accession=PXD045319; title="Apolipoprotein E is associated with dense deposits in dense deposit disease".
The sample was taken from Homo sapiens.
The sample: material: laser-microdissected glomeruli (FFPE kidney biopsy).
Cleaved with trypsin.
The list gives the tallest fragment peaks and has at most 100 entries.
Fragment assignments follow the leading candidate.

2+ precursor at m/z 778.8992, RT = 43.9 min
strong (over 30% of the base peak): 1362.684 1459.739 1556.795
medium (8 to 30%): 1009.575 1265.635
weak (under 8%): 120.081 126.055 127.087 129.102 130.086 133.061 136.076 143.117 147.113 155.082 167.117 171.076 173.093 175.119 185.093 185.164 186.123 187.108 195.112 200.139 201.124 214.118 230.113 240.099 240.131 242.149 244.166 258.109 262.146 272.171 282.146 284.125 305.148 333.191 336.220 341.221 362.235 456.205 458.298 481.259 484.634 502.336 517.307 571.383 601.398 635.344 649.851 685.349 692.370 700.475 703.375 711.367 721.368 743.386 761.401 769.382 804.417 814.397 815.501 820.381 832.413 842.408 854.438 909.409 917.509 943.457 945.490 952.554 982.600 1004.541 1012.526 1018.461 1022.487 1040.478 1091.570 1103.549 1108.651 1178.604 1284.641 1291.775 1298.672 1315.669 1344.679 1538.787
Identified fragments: y1 +R = 175.119, y2 +S = 262.146, y5 +AAI = 517.307, y7 +GE = 703.375, y8 +T = 804.417, y9 +L = 917.509, y10 +S = 1004.541, y11 +S = 1091.570, y12 +S = 1178.604, y13 +S = 1265.635, y14 +P = 1362.684, y15 +P = 1459.739, b2 +PP = 195.112, b9 = 854.438, b11 +GE = 1040.478, y14-18 = 1344.679, y15-18^2+ = 721.368, b11-18 = 1022.487, a2 = 167.117, p = 1556.795, internal PS = 185.093, internal SL = 201.124, internal GEA-18 = 240.099, internal GEA = 258.109, internal PPS = 282.146
Suggested sequence: PPPSSSSLTGEAAISR, probability 99%
Modified residues: none
Molecular formula: C65H109N19O25
Precursor error: -0.2 ppm
Matched intensity: 67%
Cleavages seen: 12 of 15
Species: Homo sapiens
Specificity: one end was not made by the enzyme
Residues whose order the peaks leave open: G10-E11, A12-I14